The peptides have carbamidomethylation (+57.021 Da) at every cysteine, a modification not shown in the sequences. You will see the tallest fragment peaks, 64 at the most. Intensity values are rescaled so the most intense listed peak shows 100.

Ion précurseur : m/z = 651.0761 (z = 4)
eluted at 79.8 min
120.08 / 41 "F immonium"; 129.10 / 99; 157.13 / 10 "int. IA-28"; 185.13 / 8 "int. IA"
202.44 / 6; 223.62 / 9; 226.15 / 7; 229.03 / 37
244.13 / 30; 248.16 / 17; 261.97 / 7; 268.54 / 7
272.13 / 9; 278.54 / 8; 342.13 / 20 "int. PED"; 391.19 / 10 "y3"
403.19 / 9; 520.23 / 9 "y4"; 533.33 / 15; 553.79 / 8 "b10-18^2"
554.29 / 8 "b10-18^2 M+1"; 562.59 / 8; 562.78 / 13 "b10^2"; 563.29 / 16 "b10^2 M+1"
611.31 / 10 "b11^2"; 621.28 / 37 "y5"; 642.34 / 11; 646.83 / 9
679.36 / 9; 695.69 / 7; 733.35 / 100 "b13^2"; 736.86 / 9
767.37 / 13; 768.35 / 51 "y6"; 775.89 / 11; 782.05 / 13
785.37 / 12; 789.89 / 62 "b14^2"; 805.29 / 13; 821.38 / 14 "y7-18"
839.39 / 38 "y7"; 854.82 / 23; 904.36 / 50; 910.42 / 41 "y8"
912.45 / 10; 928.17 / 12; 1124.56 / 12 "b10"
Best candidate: KNVKHIDDSSPEDLIAAFTETRD (0.90)
Calculated monoisotopic mass: 2600.2718 Da | Precursor mass error: +1.3 ppm | Explained intensity: 52% | Backbone bonds with an ion: 10 of 22 | From protein: Reticulon-3 (RTN3, O95197) | Residues: 641-663 | Neutral mass: 2600.275 Da | Order taken from the database: K1-S10, E12-D13, T21-D23

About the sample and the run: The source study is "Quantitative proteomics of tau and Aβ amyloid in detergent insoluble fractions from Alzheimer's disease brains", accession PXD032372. Sample source (organism): Homo sapiens. Protein digestion was performed with Lys-N. Data were collected with HCD fragmentation on Orbitrap Eclipse.